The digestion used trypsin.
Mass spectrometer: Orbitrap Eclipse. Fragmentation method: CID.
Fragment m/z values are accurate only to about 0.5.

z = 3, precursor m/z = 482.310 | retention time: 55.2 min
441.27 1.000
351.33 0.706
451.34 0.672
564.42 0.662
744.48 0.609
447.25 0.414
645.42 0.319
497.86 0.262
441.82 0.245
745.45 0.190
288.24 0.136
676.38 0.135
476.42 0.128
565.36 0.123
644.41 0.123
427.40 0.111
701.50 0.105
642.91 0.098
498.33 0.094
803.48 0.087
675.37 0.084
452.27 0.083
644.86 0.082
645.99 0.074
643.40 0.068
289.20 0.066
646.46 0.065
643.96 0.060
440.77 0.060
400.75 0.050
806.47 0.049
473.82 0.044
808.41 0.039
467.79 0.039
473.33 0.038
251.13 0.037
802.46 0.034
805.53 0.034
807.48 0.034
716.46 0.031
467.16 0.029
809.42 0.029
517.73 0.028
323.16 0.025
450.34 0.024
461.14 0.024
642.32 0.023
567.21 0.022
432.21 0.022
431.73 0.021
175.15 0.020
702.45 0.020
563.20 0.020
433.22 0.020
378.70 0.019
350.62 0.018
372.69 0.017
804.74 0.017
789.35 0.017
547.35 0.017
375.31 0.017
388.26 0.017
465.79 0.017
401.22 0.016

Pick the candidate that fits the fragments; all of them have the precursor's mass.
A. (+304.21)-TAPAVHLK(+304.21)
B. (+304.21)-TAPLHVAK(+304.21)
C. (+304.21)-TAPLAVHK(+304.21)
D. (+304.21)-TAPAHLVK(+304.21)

A, i.e. (+304.21)-TAPAVHLK(+304.21).

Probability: 95%
Marked peaks:
y3++	351.33
y4++	400.75
b6++	441.27
y1	451.34
y1 iso1	452.27
b7++	497.86
y2	564.42
y2 iso1	565.36
b4	645.42
y3	701.50
y3 iso1	702.45
b5	744.48
b5 iso1	745.45